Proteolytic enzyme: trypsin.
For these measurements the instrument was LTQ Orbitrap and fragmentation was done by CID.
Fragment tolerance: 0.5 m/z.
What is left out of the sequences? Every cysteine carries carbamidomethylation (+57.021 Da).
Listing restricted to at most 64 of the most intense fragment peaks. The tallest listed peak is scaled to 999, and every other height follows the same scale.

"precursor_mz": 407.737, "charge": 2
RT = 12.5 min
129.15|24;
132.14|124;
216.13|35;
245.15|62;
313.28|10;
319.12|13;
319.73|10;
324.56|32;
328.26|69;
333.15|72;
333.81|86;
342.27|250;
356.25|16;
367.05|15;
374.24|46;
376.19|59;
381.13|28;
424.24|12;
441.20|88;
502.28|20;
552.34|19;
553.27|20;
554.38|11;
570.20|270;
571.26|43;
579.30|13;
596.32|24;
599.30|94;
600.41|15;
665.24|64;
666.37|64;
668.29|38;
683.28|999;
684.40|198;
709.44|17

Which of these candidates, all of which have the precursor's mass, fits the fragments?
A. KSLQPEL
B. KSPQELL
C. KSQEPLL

Result: B, KSPQELL. Tally of matched b and y ions: 6 for A, 11 for B and 7 for C.

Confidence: 99%
Explained peaks: 132.14 -> y(1); 216.13 -> b(2); 245.15 -> y(2); 342.27 -> b(6) 2+; 374.24 -> y(3); 441.20 -> b(4); 553.27 -> b(5)-NH3; 570.20 -> b(5); 571.26 -> b(5) M+1; 599.30 -> y(5); 600.41 -> y(5) M+1; 665.24 -> b(6)-H2O; 668.29 -> y(6)-H2O; 683.28 -> b(6); 684.40 -> b(6) M+1